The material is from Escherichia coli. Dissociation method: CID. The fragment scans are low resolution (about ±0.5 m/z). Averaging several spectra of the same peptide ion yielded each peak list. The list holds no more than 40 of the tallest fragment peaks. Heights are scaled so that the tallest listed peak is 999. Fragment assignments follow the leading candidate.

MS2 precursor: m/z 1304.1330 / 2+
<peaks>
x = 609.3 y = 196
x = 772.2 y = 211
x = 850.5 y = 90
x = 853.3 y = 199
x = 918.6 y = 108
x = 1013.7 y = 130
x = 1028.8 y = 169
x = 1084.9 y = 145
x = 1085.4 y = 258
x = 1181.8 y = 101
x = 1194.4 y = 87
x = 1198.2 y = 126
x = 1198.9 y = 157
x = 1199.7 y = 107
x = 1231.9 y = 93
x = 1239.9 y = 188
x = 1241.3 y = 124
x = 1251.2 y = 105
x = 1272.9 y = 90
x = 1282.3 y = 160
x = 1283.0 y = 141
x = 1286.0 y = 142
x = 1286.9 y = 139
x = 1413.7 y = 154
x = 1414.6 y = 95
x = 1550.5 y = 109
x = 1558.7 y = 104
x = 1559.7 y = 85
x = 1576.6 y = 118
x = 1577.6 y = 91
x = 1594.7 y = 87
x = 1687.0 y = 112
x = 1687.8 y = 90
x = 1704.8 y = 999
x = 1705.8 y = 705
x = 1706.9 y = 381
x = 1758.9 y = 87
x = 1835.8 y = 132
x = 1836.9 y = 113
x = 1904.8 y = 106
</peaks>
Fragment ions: 850.5 -> y7; 1013.7 -> y8 +Y; 1413.7 -> y11 +LTW; 1550.5 -> y12 +H; 1704.8 -> y14 +PG; 1835.8 -> y15 +M; 918.6 -> y15++; 1028.8 -> y17++ +GY; 1084.9 -> y18++ +I; 1198.2 -> y20++ +PE; 609.3 -> b6; 772.2 -> b7 +Y; 1194.4 -> b11; 1594.7 -> b14 +LTW; 1904.8 -> b16 +YF; 1576.6 -> b14-H2O; 1414.6 -> y11 iso1; 1705.8 -> y14 iso1; 1836.9 -> y15 iso1
Sequence: Q(pyro)TPEIGYMPGHLTWYFGEELKK
Confidence: high
Not ruled out: none
Source protein: Protein/nucleic acid deglycase 1 (hchA, P31658) | Order taken from the database: Q1-T2, P3-E4, P9-G10, L12-W14, G17-K22